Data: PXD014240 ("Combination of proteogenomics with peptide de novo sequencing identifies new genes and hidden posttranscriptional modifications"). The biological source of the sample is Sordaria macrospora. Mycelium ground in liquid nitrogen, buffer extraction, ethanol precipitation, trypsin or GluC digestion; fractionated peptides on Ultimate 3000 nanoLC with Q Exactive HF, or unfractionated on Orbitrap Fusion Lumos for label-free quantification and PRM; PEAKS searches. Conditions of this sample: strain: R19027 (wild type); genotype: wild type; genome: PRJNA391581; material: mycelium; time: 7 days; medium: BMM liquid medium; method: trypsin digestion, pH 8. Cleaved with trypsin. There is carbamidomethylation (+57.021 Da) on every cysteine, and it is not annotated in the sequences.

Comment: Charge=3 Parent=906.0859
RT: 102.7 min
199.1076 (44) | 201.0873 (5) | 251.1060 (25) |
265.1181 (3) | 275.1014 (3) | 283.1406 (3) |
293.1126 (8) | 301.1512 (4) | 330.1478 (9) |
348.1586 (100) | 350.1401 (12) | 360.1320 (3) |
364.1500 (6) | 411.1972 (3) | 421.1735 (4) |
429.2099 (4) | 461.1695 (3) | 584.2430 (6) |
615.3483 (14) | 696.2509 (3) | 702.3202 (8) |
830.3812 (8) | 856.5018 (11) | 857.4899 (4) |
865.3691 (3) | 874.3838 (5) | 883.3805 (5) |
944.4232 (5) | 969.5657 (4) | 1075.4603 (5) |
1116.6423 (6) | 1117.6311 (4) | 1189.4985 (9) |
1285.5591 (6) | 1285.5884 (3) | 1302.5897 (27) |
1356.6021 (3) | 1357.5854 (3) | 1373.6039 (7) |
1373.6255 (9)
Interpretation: GAATQCLQNMNLALGYAEYEGIPTM
Match probability: 90%
Mods: only the fixed ones | Molecular formula: C116H182N30O39S3 | Monoisotopic mass: 2715.2343 Da | Precursor error: +0.6 ppm | Cleavages seen: 11 of 24 | Protein match: N-acetyltransferase domain-containing protein (SMACR_01258, A0A8S8ZUM6) | Protein's organism: Sordaria macrospora | Observed mass: 2715.236 Da
Fragment annotation:
| m/z | ion |
|---|---|
| 199.1076 | int. PT |
| 201.0873 | int. AE |
| 251.1060 | y2 |
| 265.1181 | int. EY-CO |
| 275.1014 | int. EY-H2O |
| 283.1406 | b4-H2O |
| 293.1126 | int. EY |
| 301.1512 | b4 |
| 330.1478 | y3-H2O |
| 348.1586 | y3 |
| 360.1320 | int. NMN |
| 364.1500 | int. YAE |
| 411.1972 | b5-H2O |
| 421.1735 | int. GYAE |
| 429.2099 | b5 |
| 702.3202 | b7 |
| 830.3812 | b8 |
| 944.4232 | b9 |
| 1075.4603 | b10 |
| 1189.4985 | b11 |
| 1285.5591 | b12-NH3 |
| 1302.5897 | b12 |
| 1356.6021 | b13-NH3 |
| 1373.6255 | b13 |